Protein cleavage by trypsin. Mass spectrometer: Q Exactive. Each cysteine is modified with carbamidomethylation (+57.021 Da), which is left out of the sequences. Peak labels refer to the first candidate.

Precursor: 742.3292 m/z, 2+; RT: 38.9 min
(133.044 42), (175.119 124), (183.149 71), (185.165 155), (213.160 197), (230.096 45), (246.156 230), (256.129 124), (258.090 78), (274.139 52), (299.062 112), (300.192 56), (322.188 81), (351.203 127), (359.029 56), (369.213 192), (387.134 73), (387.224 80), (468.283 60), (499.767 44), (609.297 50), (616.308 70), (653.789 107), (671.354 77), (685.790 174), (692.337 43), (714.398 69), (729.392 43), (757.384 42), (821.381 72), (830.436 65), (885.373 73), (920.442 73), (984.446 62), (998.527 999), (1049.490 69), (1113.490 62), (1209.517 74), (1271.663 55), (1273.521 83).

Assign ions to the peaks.
* 175.119 = y1
* 322.188 = y2
* 609.297 = y5
* 885.373 = y7
* 984.446 = y8
* 1113.490 = y9
* 1273.521 = y10
* 685.790 = y11++
* 692.337 = y6-CH4SO
* 821.381 = y7-CH4SO
* 920.442 = y8-CH4SO
* 1049.490 = y9-CH4SO
* 1209.517 = y10-CH4SO
* 653.789 = y11-CH4SO++
* 183.149 = a2
* 133.044 = imm(C(cam))

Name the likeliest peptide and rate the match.
LPCEVEM(ox)ASEFR
Match probability: 99%
Probably mixed in: LVSSVPATISPADAR, 2+, precursor 742.41. Ions: b2 213.160, y2 246.156, b3 300.192, b4 387.224, y6 616.308, y7 729.392, y8 830.436, y10 998.527, y13 1271.663